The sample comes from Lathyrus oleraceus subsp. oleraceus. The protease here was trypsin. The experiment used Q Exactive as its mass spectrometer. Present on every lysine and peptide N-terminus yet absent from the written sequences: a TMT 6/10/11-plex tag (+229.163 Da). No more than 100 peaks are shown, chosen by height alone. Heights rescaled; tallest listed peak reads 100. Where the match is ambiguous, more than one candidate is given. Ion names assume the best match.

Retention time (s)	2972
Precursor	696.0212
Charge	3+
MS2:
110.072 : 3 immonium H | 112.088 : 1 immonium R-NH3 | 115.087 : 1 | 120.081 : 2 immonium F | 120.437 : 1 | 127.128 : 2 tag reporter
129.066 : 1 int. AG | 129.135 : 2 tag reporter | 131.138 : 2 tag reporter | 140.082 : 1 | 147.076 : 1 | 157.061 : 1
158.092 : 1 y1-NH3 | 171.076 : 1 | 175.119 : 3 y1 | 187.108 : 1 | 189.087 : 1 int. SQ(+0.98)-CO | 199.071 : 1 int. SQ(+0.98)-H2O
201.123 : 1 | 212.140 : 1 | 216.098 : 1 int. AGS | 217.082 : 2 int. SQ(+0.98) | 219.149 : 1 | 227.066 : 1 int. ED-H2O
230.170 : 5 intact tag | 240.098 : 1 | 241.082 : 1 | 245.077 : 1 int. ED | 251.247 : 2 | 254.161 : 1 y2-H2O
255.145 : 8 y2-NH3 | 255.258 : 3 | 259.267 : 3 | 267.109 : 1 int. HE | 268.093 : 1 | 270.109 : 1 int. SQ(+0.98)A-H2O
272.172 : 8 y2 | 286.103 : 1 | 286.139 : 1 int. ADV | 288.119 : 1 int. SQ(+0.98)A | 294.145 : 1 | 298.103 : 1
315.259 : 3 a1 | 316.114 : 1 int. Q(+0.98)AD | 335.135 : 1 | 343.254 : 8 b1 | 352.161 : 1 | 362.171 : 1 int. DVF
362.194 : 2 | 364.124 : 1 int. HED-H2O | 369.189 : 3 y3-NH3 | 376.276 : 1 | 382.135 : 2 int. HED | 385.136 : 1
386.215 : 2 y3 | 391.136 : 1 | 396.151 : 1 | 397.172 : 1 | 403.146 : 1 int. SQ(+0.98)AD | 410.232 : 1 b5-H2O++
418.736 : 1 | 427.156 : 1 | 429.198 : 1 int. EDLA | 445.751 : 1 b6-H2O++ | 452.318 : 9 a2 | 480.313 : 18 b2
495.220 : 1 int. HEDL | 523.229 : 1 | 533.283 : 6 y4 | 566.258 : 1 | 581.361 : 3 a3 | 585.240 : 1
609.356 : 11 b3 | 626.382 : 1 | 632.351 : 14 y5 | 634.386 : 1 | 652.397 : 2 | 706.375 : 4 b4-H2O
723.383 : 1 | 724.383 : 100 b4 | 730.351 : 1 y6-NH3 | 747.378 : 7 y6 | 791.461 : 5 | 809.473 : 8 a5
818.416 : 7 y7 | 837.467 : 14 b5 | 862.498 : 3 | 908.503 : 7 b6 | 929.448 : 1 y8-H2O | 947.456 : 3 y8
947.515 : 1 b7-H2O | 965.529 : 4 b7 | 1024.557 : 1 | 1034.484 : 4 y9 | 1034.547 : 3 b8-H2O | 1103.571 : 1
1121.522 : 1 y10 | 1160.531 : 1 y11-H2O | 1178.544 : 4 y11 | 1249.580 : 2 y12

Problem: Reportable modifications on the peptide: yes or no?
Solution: Yes: deamidation on Q10.

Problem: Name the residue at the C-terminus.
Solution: Arginine (R).

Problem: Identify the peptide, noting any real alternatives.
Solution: LHEDLAGSSQ(+0.98)ADVFNPR - secure, 99%

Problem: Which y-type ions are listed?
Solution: y1, y2, y3, y4, y5, y6, y7, y8, y9, y10, y11 and y12.